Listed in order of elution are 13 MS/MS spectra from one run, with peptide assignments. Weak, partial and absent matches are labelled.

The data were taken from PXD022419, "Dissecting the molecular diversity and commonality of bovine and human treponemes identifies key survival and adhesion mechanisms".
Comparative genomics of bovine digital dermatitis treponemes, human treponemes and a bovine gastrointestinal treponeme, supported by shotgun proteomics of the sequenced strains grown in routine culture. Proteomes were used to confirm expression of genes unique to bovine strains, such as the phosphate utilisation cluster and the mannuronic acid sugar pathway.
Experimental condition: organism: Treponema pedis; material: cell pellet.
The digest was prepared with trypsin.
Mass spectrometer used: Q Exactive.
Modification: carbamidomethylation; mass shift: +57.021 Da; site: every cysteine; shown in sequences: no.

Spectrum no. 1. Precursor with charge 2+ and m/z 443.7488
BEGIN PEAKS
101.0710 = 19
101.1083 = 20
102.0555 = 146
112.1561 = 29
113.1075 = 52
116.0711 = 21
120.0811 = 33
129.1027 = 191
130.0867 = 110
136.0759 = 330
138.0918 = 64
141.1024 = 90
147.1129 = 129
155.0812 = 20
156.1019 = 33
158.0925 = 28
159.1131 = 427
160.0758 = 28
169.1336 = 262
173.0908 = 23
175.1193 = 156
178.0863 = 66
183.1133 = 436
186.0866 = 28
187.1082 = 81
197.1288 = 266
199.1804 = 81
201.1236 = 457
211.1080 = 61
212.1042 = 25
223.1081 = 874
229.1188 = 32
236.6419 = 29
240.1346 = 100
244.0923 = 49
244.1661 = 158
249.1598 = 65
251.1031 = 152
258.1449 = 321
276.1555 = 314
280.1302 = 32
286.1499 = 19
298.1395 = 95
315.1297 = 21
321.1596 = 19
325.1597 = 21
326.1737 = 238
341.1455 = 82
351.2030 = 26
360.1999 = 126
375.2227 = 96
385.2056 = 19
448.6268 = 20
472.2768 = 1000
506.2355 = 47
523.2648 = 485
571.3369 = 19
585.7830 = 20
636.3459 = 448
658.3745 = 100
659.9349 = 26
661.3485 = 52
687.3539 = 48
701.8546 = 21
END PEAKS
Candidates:
  EVSVPVEK (prob. 95%)
Identified fragments:
BEGIN PEAKS
101.0710 = 19 <?>
101.1083 = 20 <immonium K>
102.0555 = 146 <a1>
112.1561 = 29 <?>
113.1075 = 52 <?>
116.0711 = 21 <?>
120.0811 = 33 <?>
129.1027 = 191 <y1-H2O>
130.0867 = 110 <y1-NH3>
136.0759 = 330 <?>
138.0918 = 64 <?>
141.1024 = 90 <?>
147.1129 = 129 <y1>
155.0812 = 20 <?>
156.1019 = 33 <?>
158.0925 = 28 <?>
159.1131 = 427 <?>
160.0758 = 28 <?>
169.1336 = 262 <?>
173.0908 = 23 <?>
175.1193 = 156 <?>
178.0863 = 66 <?>
183.1133 = 436 <?>
186.0866 = 28 <?>
187.1082 = 81 <?>
197.1288 = 266 <?>
199.1804 = 81 <?>
201.1236 = 457 <a2>
211.1080 = 61 <b2-H2O>
212.1042 = 25 <?>
223.1081 = 874 <?>
229.1188 = 32 <b2>
236.6419 = 29 <y4 2+>
240.1346 = 100 <?>
244.0923 = 49 <?>
244.1661 = 158 <?>
249.1598 = 65 <?>
251.1031 = 152 <?>
258.1449 = 321 <y2-H2O>
276.1555 = 314 <y2>
280.1302 = 32 <?>
286.1499 = 19 <?>
298.1395 = 95 <b3-H2O>
315.1297 = 21 <?>
321.1596 = 19 <?>
325.1597 = 21 <?>
326.1737 = 238 <internal PVE>
341.1455 = 82 <?>
351.2030 = 26 <?>
360.1999 = 126 <?>
375.2227 = 96 <y3>
385.2056 = 19 <?>
448.6268 = 20 <?>
472.2768 = 1000 <y4>
506.2355 = 47 <?>
523.2648 = 485 <?>
571.3369 = 19 <?>
585.7830 = 20 <?>
636.3459 = 448 <?>
658.3745 = 100 <y6>
659.9349 = 26 <?>
661.3485 = 52 <?>
687.3539 = 48 <?>
701.8546 = 21 <?>
END PEAKS

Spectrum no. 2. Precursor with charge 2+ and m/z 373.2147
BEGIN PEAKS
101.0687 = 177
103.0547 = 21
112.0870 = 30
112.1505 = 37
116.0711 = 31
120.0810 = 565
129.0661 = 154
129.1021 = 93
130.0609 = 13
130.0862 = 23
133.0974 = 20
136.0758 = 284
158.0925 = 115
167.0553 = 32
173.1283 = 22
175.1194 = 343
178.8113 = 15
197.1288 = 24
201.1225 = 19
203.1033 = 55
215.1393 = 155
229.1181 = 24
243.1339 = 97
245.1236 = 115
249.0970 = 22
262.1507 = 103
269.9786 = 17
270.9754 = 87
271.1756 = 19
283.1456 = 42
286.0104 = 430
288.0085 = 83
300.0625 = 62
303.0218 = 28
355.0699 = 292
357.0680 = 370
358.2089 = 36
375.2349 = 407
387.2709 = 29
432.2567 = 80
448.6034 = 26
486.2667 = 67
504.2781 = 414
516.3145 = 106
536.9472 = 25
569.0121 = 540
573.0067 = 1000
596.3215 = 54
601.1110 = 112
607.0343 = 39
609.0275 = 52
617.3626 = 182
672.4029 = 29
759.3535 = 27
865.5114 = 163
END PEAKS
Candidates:
  GALEISR (prob. 90%)
Identified fragments:
BEGIN PEAKS
101.0687 = 177 <?>
103.0547 = 21 <?>
112.0870 = 30 <immonium R-NH3>
112.1505 = 37 <?>
116.0711 = 31 <?>
120.0810 = 565 <?>
129.0661 = 154 <b2>
129.1021 = 93 <?>
130.0609 = 13 <?>
130.0862 = 23 <?>
133.0974 = 20 <?>
136.0758 = 284 <?>
158.0925 = 115 <y1-NH3>
167.0553 = 32 <?>
173.1283 = 22 <?>
175.1194 = 343 <y1>
178.8113 = 15 <?>
197.1288 = 24 <?>
201.1225 = 19 <?>
203.1033 = 55 <?>
215.1393 = 155 <?>
229.1181 = 24 <?>
243.1339 = 97 <?>
245.1236 = 115 <y2-NH3>
249.0970 = 22 <?>
262.1507 = 103 <y2>
269.9786 = 17 <?>
270.9754 = 87 <?>
271.1756 = 19 <?>
283.1456 = 42 <?>
286.0104 = 430 <?>
288.0085 = 83 <?>
300.0625 = 62 <?>
303.0218 = 28 <?>
355.0699 = 292 <?>
357.0680 = 370 <?>
358.2089 = 36 <y3-NH3>
375.2349 = 407 <y3>
387.2709 = 29 <?>
432.2567 = 80 <?>
448.6034 = 26 <?>
486.2667 = 67 <y4-H2O>
504.2781 = 414 <y4>
516.3145 = 106 <?>
536.9472 = 25 <?>
569.0121 = 540 <?>
573.0067 = 1000 <?>
596.3215 = 54 <?>
601.1110 = 112 <?>
607.0343 = 39 <?>
609.0275 = 52 <?>
617.3626 = 182 <y5>
672.4029 = 29 <?>
759.3535 = 27 <?>
865.5114 = 163 <?>
END PEAKS

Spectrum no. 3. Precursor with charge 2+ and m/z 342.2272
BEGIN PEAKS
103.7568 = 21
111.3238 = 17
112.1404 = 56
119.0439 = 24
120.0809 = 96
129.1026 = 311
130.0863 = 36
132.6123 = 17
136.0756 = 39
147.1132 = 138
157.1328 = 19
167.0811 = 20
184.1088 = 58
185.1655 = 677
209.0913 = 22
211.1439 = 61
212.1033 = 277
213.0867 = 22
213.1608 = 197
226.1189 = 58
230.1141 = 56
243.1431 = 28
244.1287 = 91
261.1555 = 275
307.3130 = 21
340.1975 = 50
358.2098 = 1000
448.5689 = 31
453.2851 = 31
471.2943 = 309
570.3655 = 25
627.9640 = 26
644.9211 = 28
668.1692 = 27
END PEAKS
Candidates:
  IVGVPAK (prob. 40%)
Identified fragments:
BEGIN PEAKS
103.7568 = 21 <?>
111.3238 = 17 <?>
112.1404 = 56 <?>
119.0439 = 24 <?>
120.0809 = 96 <?>
129.1026 = 311 <y1-H2O>
130.0863 = 36 <y1-NH3>
132.6123 = 17 <?>
136.0756 = 39 <?>
147.1132 = 138 <y1>
157.1328 = 19 <?>
167.0811 = 20 <?>
184.1088 = 58 <?>
185.1655 = 677 <a2>
209.0913 = 22 <?>
211.1439 = 61 <?>
212.1033 = 277 <?>
213.0867 = 22 <?>
213.1608 = 197 <b2>
226.1189 = 58 <?>
230.1141 = 56 <?>
243.1431 = 28 <?>
244.1287 = 91 <?>
261.1555 = 275 <?>
307.3130 = 21 <?>
340.1975 = 50 <?>
358.2098 = 1000 <?>
448.5689 = 31 <?>
453.2851 = 31 <?>
471.2943 = 309 <y5>
570.3655 = 25 <y6>
627.9640 = 26 <?>
644.9211 = 28 <?>
668.1692 = 27 <?>
END PEAKS

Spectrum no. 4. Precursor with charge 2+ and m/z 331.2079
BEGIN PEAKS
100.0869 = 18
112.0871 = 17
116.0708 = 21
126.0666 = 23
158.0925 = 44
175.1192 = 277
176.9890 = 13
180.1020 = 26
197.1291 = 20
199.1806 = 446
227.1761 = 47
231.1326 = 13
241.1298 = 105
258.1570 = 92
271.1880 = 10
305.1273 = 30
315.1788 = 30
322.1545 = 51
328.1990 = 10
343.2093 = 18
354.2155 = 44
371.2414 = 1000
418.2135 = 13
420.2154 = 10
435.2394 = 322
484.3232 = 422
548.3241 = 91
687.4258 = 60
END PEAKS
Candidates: no reliable match

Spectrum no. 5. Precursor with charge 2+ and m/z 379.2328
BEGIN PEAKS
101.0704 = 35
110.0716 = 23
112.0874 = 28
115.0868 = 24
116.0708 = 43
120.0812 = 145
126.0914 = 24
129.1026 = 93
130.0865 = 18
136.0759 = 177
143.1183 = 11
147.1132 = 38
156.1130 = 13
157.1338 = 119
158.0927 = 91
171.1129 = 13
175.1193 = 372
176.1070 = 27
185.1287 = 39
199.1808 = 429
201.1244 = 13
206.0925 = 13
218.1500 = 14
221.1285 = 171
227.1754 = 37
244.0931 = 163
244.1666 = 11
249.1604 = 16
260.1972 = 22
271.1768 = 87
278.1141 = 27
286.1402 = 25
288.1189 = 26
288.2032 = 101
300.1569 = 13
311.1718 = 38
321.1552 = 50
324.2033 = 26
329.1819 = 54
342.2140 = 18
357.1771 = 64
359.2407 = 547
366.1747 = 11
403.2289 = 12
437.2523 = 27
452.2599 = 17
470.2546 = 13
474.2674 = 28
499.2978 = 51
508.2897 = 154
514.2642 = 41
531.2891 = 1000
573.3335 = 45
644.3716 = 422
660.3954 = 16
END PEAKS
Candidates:
  IIGDAIR (prob. 95%)
Identified fragments:
BEGIN PEAKS
101.0704 = 35 <?>
110.0716 = 23 <?>
112.0874 = 28 <immonium R-NH3>
115.0868 = 24 <?>
116.0708 = 43 <?>
120.0812 = 145 <?>
126.0914 = 24 <?>
129.1026 = 93 <?>
130.0865 = 18 <?>
136.0759 = 177 <?>
143.1183 = 11 <internal IG-CO>
147.1132 = 38 <?>
156.1130 = 13 <?>
157.1338 = 119 <internal AI-CO>
158.0927 = 91 <y1-NH3>
171.1129 = 13 <internal IG>
175.1193 = 372 <y1>
176.1070 = 27 <?>
185.1287 = 39 <internal AI>
199.1808 = 429 <a2>
201.1244 = 13 <?>
206.0925 = 13 <?>
218.1500 = 14 <?>
221.1285 = 171 <?>
227.1754 = 37 <b2>
244.0931 = 163 <internal GDA>
244.1666 = 11 <?>
249.1604 = 16 <?>
260.1972 = 22 <?>
271.1768 = 87 <y2-NH3>
278.1141 = 27 <?>
286.1402 = 25 <internal IGD>
288.1189 = 26 <?>
288.2032 = 101 <y2>
300.1569 = 13 <internal DAI>
311.1718 = 38 <?>
321.1552 = 50 <?>
324.2033 = 26 <?>
329.1819 = 54 <?>
342.2140 = 18 <y3-NH3>
357.1771 = 64 <internal IGDA>
359.2407 = 547 <y3>
366.1747 = 11 <?>
403.2289 = 12 <?>
437.2523 = 27 <?>
452.2599 = 17 <?>
470.2546 = 13 <?>
474.2674 = 28 <y4>
499.2978 = 51 <?>
508.2897 = 154 <?>
514.2642 = 41 <y5-NH3>
531.2891 = 1000 <y5>
573.3335 = 45 <?>
644.3716 = 422 <y6>
660.3954 = 16 <?>
END PEAKS

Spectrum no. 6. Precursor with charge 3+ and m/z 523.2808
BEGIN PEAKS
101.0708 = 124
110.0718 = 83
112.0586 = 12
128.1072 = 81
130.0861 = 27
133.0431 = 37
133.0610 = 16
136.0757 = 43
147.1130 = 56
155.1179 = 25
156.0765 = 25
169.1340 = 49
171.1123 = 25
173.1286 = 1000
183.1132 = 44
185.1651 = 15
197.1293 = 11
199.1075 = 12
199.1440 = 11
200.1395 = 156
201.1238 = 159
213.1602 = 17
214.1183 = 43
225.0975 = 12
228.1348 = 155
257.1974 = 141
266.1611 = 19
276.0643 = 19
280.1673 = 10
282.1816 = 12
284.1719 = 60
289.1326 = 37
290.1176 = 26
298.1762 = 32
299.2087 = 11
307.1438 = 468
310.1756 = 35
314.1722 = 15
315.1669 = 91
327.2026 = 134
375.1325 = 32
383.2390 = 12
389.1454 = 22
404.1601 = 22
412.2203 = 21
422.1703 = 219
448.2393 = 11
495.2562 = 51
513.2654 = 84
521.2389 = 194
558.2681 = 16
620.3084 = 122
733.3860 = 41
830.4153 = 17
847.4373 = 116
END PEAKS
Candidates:
  TPVTNPVQNYAVHK (prob. 85%)
Identified fragments:
BEGIN PEAKS
101.0708 = 124 <immonium Q>
110.0718 = 83 <immonium H>
112.0586 = 12 <?>
128.1072 = 81 <?>
130.0861 = 27 <y1-NH3>
133.0431 = 37 <?>
133.0610 = 16 <?>
136.0757 = 43 <immonium Y>
147.1130 = 56 <y1>
155.1179 = 25 <?>
156.0765 = 25 <?>
169.1340 = 49 <?>
171.1123 = 25 <a2>
173.1286 = 1000 <?>
183.1132 = 44 <?>
185.1651 = 15 <?>
197.1293 = 11 <?>
199.1075 = 12 <b2>
199.1440 = 11 <?>
200.1395 = 156 <?>
201.1238 = 159 <?>
213.1602 = 17 <?>
214.1183 = 43 <?>
225.0975 = 12 <?>
228.1348 = 155 <?>
257.1974 = 141 <?>
266.1611 = 19 <y2-H2O>
276.0643 = 19 <?>
280.1673 = 10 <b3-H2O>
282.1816 = 12 <?>
284.1719 = 60 <y2>
289.1326 = 37 <?>
290.1176 = 26 <?>
298.1762 = 32 <b3>
299.2087 = 11 <?>
307.1438 = 468 <?>
310.1756 = 35 <?>
314.1722 = 15 <?>
315.1669 = 91 <?>
327.2026 = 134 <?>
375.1325 = 32 <?>
383.2390 = 12 <y3>
389.1454 = 22 <?>
404.1601 = 22 <?>
412.2203 = 21 <?>
422.1703 = 219 <?>
448.2393 = 11 <?>
495.2562 = 51 <b5-H2O>
513.2654 = 84 <b5>
521.2389 = 194 <?>
558.2681 = 16 <?>
620.3084 = 122 <?>
733.3860 = 41 <?>
830.4153 = 17 <?>
847.4373 = 116 <?>
END PEAKS
Further peaks fit a co-eluting peptide: TVNLVVDCK (2+), giving b2 201.1238; y2 307.1438; b3 315.1669; y3 422.1703; y4 521.2389; y5 620.3084; y6 733.3860; y7 847.4373

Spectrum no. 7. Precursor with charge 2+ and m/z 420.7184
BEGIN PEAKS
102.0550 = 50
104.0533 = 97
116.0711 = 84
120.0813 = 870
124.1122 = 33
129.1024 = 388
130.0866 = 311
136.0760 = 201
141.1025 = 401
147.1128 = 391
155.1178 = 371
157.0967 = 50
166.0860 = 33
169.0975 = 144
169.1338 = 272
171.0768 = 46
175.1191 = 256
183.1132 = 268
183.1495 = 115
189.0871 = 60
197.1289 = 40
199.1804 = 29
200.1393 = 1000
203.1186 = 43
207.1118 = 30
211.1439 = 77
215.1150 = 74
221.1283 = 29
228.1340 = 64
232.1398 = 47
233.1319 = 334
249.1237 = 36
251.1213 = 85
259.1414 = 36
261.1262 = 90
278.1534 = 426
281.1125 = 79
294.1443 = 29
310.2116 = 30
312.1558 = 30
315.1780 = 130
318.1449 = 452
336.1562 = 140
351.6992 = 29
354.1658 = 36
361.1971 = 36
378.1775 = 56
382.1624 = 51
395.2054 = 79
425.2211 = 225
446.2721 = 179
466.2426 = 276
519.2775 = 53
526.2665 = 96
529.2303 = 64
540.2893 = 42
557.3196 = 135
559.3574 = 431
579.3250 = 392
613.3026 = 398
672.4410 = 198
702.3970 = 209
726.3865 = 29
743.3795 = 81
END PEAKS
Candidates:
  NISTFMK (prob. 95%)
Identified fragments:
BEGIN PEAKS
102.0550 = 50 <?>
104.0533 = 97 <immonium M>
116.0711 = 84 <?>
120.0813 = 870 <immonium F>
124.1122 = 33 <?>
129.1024 = 388 <y1-H2O>
130.0866 = 311 <y1-NH3>
136.0760 = 201 <?>
141.1025 = 401 <?>
147.1128 = 391 <y1>
155.1178 = 371 <?>
157.0967 = 50 <?>
166.0860 = 33 <?>
169.0975 = 144 <?>
169.1338 = 272 <?>
171.0768 = 46 <?>
175.1191 = 256 <?>
183.1132 = 268 <?>
183.1495 = 115 <?>
189.0871 = 60 <?>
197.1289 = 40 <?>
199.1804 = 29 <?>
200.1393 = 1000 <a2>
203.1186 = 43 <?>
207.1118 = 30 <?>
211.1439 = 77 <?>
215.1150 = 74 <?>
221.1283 = 29 <?>
228.1340 = 64 <b2>
232.1398 = 47 <?>
233.1319 = 334 <?>
249.1237 = 36 <?>
251.1213 = 85 <?>
259.1414 = 36 <?>
261.1262 = 90 <y2-NH3>
278.1534 = 426 <y2>
281.1125 = 79 <?>
294.1443 = 29 <?>
310.2116 = 30 <?>
312.1558 = 30 <?>
315.1780 = 130 <?>
318.1449 = 452 <internal STF-H2O>
336.1562 = 140 <internal STF>
351.6992 = 29 <?>
354.1658 = 36 <?>
361.1971 = 36 <?>
378.1775 = 56 <?>
382.1624 = 51 <?>
395.2054 = 79 <?>
425.2211 = 225 <y3>
446.2721 = 179 <?>
466.2426 = 276 <?>
519.2775 = 53 <?>
526.2665 = 96 <y4>
529.2303 = 64 <?>
540.2893 = 42 <?>
557.3196 = 135 <?>
559.3574 = 431 <?>
579.3250 = 392 <?>
613.3026 = 398 <y5>
672.4410 = 198 <?>
702.3970 = 209 <?>
726.3865 = 29 <y6>
743.3795 = 81 <?>
END PEAKS

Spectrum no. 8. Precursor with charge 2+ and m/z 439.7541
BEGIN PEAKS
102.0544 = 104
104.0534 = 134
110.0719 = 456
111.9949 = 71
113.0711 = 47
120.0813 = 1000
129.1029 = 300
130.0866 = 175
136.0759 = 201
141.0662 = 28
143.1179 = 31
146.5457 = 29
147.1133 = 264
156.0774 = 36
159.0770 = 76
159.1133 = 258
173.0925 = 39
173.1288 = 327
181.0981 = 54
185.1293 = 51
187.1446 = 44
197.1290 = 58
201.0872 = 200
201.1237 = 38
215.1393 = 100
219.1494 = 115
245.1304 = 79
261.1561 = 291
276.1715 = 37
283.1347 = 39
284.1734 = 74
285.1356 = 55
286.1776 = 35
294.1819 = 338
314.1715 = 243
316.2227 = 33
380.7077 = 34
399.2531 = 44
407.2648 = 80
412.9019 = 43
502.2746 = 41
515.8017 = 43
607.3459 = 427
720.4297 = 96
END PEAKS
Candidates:
  ASIAEIFK (prob. 85%)
Identified fragments:
BEGIN PEAKS
102.0544 = 104 <immonium E>
104.0534 = 134 <?>
110.0719 = 456 <?>
111.9949 = 71 <?>
113.0711 = 47 <?>
120.0813 = 1000 <immonium F>
129.1029 = 300 <y1-H2O>
130.0866 = 175 <y1-NH3>
136.0759 = 201 <?>
141.0662 = 28 <b2-H2O>
143.1179 = 31 <?>
146.5457 = 29 <?>
147.1133 = 264 <y1>
156.0774 = 36 <?>
159.0770 = 76 <b2>
159.1133 = 258 <?>
173.0925 = 39 <?>
173.1288 = 327 <?>
181.0981 = 54 <?>
185.1293 = 51 <?>
187.1446 = 44 <?>
197.1290 = 58 <?>
201.0872 = 200 <?>
201.1237 = 38 <?>
215.1393 = 100 <?>
219.1494 = 115 <?>
245.1304 = 79 <?>
261.1561 = 291 <?>
276.1715 = 37 <y2-H2O>
283.1347 = 39 <?>
284.1734 = 74 <?>
285.1356 = 55 <?>
286.1776 = 35 <?>
294.1819 = 338 <y2>
314.1715 = 243 <internal IAE>
316.2227 = 33 <?>
380.7077 = 34 <?>
399.2531 = 44 <?>
407.2648 = 80 <y3>
412.9019 = 43 <?>
502.2746 = 41 <?>
515.8017 = 43 <?>
607.3459 = 427 <y5>
720.4297 = 96 <y6>
END PEAKS

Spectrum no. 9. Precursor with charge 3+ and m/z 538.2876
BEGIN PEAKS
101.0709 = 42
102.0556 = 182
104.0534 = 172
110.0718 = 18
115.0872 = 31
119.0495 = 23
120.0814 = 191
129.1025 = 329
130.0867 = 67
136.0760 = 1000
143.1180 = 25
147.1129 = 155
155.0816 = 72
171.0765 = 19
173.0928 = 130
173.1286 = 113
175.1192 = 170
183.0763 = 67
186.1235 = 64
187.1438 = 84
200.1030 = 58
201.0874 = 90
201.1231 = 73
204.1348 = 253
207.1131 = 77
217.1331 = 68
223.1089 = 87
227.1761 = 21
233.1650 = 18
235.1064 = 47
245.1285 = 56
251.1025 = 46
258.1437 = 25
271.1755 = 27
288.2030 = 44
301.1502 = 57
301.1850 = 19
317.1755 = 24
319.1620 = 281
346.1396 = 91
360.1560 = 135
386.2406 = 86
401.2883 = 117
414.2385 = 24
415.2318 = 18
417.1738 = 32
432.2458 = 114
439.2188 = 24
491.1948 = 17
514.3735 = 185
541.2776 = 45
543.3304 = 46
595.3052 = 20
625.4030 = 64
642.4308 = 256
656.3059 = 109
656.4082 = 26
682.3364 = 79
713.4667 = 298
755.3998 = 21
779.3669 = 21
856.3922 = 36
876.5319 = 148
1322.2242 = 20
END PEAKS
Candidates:
  KPFIGITGSCLYEK (prob. 75%)
Identified fragments:
BEGIN PEAKS
101.0709 = 42 <?>
102.0556 = 182 <immonium E>
104.0534 = 172 <?>
110.0718 = 18 <?>
115.0872 = 31 <?>
119.0495 = 23 <?>
120.0814 = 191 <immonium F>
129.1025 = 329 <y1-H2O>
130.0867 = 67 <y1-NH3>
136.0760 = 1000 <immonium Y>
143.1180 = 25 <?>
147.1129 = 155 <y1>
155.0816 = 72 <?>
171.0765 = 19 <?>
173.0928 = 130 <?>
173.1286 = 113 <?>
175.1192 = 170 <?>
183.0763 = 67 <?>
186.1235 = 64 <?>
187.1438 = 84 <?>
200.1030 = 58 <?>
201.0874 = 90 <?>
201.1231 = 73 <?>
204.1348 = 253 <?>
207.1131 = 77 <?>
217.1331 = 68 <?>
223.1089 = 87 <?>
227.1761 = 21 <?>
233.1650 = 18 <?>
235.1064 = 47 <?>
245.1285 = 56 <?>
251.1025 = 46 <?>
258.1437 = 25 <y2-H2O>
271.1755 = 27 <?>
288.2030 = 44 <?>
301.1502 = 57 <?>
301.1850 = 19 <?>
317.1755 = 24 <?>
319.1620 = 281 <?>
346.1396 = 91 <?>
360.1560 = 135 <?>
386.2406 = 86 <?>
401.2883 = 117 <?>
414.2385 = 24 <?>
415.2318 = 18 <internal PFIG>
417.1738 = 32 <?>
432.2458 = 114 <?>
439.2188 = 24 <y3>
491.1948 = 17 <?>
514.3735 = 185 <?>
541.2776 = 45 <?>
543.3304 = 46 <b5>
595.3052 = 20 <?>
625.4030 = 64 <?>
642.4308 = 256 <?>
656.3059 = 109 <?>
656.4082 = 26 <b6>
682.3364 = 79 <?>
713.4667 = 298 <?>
755.3998 = 21 <?>
779.3669 = 21 <?>
856.3922 = 36 <y7>
876.5319 = 148 <?>
1322.2242 = 20 <?>
END PEAKS
Further peaks fit a co-eluting peptide: EAYAQILLR (2+), giving y1 175.1192; b2 201.0874; y2 288.2030; y3 401.2883; y4 514.3735; y5 642.4308; y6 713.4667; y7 876.5319

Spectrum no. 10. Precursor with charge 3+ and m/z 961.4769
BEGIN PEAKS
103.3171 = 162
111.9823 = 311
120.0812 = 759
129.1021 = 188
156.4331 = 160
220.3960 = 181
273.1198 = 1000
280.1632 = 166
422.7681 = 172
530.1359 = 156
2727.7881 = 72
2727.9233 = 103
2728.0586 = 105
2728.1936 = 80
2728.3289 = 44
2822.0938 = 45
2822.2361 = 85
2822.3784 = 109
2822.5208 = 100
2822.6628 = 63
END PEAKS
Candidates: not identified

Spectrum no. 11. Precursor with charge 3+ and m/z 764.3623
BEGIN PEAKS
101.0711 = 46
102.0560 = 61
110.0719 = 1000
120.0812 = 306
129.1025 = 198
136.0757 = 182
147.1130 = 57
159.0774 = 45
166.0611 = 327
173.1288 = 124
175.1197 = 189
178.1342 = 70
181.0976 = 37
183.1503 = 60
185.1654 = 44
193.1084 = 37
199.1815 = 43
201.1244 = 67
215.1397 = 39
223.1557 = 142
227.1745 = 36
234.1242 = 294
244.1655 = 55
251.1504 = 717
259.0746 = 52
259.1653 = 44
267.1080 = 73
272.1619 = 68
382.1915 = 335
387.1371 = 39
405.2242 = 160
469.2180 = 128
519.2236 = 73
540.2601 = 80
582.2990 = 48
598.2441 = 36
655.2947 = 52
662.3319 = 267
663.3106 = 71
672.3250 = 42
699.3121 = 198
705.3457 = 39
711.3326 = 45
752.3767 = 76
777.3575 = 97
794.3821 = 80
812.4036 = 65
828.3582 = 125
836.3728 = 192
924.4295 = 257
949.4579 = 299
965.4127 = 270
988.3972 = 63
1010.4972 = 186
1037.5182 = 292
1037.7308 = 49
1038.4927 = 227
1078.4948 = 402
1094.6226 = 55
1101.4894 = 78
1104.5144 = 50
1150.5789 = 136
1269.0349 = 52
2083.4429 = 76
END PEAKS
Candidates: no reliable match

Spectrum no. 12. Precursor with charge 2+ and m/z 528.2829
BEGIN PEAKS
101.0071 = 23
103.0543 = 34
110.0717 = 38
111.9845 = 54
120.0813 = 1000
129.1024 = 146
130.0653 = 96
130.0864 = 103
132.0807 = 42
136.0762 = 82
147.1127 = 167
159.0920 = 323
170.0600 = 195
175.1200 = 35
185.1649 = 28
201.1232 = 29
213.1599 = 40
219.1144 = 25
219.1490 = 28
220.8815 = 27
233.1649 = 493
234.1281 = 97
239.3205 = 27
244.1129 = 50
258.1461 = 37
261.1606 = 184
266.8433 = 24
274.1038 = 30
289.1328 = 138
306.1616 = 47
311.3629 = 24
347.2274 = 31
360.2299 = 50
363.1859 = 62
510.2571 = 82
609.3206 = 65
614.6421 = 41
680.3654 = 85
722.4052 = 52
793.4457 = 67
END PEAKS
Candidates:
  WFLVFSEK (prob. 90%)
Identified fragments:
BEGIN PEAKS
101.0071 = 23 <?>
103.0543 = 34 <?>
110.0717 = 38 <?>
111.9845 = 54 <?>
120.0813 = 1000 <immonium F>
129.1024 = 146 <y1-H2O>
130.0653 = 96 <?>
130.0864 = 103 <y1-NH3>
132.0807 = 42 <?>
136.0762 = 82 <?>
147.1127 = 167 <y1>
159.0920 = 323 <immonium W>
170.0600 = 195 <?>
175.1200 = 35 <?>
185.1649 = 28 <internal LV-CO>
201.1232 = 29 <?>
213.1599 = 40 <internal LV>
219.1144 = 25 <?>
219.1490 = 28 <?>
220.8815 = 27 <?>
233.1649 = 493 <internal FL-CO>
234.1281 = 97 <?>
239.3205 = 27 <?>
244.1129 = 50 <?>
258.1461 = 37 <y2-H2O>
261.1606 = 184 <internal FL>
266.8433 = 24 <?>
274.1038 = 30 <?>
289.1328 = 138 <?>
306.1616 = 47 <a2>
311.3629 = 24 <?>
347.2274 = 31 <?>
360.2299 = 50 <?>
363.1859 = 62 <y3>
510.2571 = 82 <y4>
609.3206 = 65 <y5>
614.6421 = 41 <?>
680.3654 = 85 <?>
722.4052 = 52 <y6>
793.4457 = 67 <?>
END PEAKS

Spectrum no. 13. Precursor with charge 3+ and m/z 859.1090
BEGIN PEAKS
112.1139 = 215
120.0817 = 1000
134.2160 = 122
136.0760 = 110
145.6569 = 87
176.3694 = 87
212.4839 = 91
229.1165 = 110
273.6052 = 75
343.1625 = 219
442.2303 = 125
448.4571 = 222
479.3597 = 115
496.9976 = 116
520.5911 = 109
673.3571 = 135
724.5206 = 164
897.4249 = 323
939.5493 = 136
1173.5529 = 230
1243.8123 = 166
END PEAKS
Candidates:
  IDNVILFAPSSFVFQGLDYSSQK (prob. 60%)
Identified fragments:
BEGIN PEAKS
112.1139 = 215 <?>
120.0817 = 1000 <immonium F>
134.2160 = 122 <?>
136.0760 = 110 <immonium Y>
145.6569 = 87 <?>
176.3694 = 87 <?>
212.4839 = 91 <?>
229.1165 = 110 <b2>
273.6052 = 75 <?>
343.1625 = 219 <b3>
442.2303 = 125 <b4>
448.4571 = 222 <?>
479.3597 = 115 <?>
496.9976 = 116 <?>
520.5911 = 109 <?>
673.3571 = 135 <?>
724.5206 = 164 <?>
897.4249 = 323 <y8>
939.5493 = 136 <?>
1173.5529 = 230 <?>
1243.8123 = 166 <?>
END PEAKS